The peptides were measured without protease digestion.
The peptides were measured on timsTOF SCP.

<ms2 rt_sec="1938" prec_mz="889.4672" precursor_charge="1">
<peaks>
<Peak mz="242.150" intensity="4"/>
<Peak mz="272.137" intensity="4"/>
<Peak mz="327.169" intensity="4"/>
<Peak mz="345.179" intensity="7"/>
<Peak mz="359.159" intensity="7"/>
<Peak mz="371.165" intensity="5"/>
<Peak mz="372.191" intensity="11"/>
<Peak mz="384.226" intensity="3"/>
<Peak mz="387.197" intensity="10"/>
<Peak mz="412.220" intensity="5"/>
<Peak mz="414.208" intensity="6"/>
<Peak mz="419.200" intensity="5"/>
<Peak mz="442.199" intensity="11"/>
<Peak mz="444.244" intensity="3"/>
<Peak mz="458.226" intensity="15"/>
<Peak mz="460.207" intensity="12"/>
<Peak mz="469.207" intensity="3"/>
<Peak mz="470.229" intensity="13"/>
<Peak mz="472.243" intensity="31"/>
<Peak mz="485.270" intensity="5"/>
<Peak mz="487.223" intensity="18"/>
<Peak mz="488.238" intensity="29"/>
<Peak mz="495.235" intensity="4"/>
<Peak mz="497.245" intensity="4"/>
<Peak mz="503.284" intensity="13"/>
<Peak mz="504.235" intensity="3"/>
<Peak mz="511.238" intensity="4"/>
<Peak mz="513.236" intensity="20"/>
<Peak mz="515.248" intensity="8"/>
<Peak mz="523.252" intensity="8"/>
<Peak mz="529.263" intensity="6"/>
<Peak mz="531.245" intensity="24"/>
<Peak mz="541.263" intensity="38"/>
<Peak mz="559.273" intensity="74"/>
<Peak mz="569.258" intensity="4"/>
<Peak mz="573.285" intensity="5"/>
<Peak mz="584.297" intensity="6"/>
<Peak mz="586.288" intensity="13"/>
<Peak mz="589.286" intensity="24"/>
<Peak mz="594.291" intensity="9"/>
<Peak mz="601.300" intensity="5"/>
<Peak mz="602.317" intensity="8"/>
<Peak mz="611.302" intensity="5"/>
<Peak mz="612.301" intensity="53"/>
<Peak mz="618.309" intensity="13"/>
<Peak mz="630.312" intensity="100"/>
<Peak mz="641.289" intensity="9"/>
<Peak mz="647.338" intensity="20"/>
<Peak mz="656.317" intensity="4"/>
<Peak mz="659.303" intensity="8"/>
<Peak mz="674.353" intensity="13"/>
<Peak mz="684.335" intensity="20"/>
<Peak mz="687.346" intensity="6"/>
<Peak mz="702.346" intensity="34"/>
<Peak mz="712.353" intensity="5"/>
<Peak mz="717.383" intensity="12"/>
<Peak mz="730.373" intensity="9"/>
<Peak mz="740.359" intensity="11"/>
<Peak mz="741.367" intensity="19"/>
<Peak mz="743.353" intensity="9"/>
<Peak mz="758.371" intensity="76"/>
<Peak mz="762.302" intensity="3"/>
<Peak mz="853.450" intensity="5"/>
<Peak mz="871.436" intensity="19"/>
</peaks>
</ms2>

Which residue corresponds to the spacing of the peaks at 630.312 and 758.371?
Here the gap is 128.059, a match for glutamine (Q) with its residue mass of 128.059.

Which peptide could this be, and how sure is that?
TAVDTAAQI
Posterior probability: 99%

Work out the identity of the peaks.
y2-18 = 242.150, int. DTAA = 359.159, int. TAAQ = 372.191, y4-18 = 384.226, b5-18 = 470.229, y5-18 = 485.270, b5 = 488.238, y5 = 503.284, b6-18 = 541.263, b6 = 559.273, a7 = 602.317, b7-18 = 612.301, y6 = 618.309, b7 = 630.312, y7 = 717.383, a8 = 730.373, b8-18 = 740.359, b8 = 758.371

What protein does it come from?
HLA class I histocompatibility antigen, alpha chain E (HLA-E, P13747), residues 155 to 163.